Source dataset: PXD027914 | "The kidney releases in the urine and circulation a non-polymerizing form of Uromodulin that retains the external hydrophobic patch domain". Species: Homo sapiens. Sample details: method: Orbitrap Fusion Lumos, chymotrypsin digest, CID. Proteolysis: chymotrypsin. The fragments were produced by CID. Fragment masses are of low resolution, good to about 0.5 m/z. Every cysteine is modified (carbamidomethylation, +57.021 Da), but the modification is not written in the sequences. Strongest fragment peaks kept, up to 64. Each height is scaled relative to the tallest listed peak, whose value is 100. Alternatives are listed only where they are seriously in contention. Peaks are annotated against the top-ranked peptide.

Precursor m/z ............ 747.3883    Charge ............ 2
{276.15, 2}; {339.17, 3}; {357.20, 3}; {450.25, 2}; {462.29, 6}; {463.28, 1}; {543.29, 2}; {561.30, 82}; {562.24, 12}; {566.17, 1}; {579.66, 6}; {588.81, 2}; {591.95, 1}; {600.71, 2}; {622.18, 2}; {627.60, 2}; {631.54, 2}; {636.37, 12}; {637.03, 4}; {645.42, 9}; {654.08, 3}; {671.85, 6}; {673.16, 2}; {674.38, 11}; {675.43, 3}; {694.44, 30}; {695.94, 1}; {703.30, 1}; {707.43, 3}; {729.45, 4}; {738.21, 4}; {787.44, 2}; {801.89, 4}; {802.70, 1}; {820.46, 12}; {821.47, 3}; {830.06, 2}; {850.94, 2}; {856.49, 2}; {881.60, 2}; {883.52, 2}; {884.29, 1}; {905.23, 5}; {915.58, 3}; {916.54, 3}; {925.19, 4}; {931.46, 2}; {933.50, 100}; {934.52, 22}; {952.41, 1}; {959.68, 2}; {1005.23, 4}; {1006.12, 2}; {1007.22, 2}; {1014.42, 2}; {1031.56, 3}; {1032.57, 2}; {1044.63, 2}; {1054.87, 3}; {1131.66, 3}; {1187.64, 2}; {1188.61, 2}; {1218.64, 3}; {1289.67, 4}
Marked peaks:
y2 +AW: 276.15
y5 +PTS: 561.30
y6 +L: 674.38
y9 +EQL: 1044.63
b6: 707.43
b7 +L: 820.46
b8 +L: 933.50
b10 +PT: 1131.66
b11 +S: 1218.64
b12 +A: 1289.67
b12 2+: 645.42
y5-H2O: 543.29
b12-H2O 2+: 636.37
y6 M+1: 675.43
b7 M+1: 821.47
b8 M+1: 934.52
Interpretation: NHVVEQLLPTSAW, 99%
Modified residues: none
Error: -3.6 ppm
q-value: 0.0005
Organism: Homo sapiens
Neutral mass: 1492.762 Da
Specificity: one end was not made by the enzyme
Order not fixed by the main ion series: N1-V4, E5-Q6, P9-T10